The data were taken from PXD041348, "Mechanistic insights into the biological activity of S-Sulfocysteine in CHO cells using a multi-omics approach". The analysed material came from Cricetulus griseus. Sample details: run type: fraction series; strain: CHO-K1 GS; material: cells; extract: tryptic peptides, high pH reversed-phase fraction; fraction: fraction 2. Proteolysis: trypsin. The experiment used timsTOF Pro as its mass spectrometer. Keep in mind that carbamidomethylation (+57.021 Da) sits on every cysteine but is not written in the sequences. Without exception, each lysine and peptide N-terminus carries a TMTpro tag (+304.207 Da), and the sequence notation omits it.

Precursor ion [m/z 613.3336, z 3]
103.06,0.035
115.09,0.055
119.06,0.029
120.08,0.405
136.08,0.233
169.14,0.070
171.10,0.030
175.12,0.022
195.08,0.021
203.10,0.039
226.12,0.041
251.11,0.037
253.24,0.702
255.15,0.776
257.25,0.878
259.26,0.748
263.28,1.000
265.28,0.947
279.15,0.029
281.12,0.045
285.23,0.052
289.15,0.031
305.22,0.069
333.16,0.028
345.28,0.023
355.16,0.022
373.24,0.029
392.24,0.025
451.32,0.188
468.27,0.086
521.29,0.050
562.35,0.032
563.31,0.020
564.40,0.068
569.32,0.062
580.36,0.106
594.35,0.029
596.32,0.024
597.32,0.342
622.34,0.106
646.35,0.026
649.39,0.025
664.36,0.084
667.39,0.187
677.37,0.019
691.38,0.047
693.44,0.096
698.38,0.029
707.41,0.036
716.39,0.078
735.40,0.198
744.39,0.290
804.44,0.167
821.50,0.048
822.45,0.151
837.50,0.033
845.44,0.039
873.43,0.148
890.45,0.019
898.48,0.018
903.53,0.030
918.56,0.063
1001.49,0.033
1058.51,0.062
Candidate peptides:
1. YEFEQGLSEK	99%
PTMs: only the fixed ones | Bond coverage: 9 of 9 | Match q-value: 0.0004 | Precursor neutral mass: 1836.979 Da
Peak identities: 120.08 -> imm. F, 597.32 -> b2, 744.39 -> b3, 136.08 -> imm. Y, 451.32 -> y1, 667.39 -> y3, 873.43 -> b4, 580.36 -> y2, 468.27 -> b1, 716.39 -> a3, 305.22 -> cleaved tag, 569.32 -> a2, 1058.51 -> b6, 1001.49 -> b5, 837.50 -> y5, 562.35 -> y2-H2O, 649.39 -> y3-H2O
Probable co-eluting peptide: SETISVPQEIK, 3+, precursor 613.70. Ions: 521.29 -> b2, 564.40 -> y2, 622.34 -> b3, 693.44 -> y3, 821.50 -> y4, 822.45 -> b5, 918.56 -> y5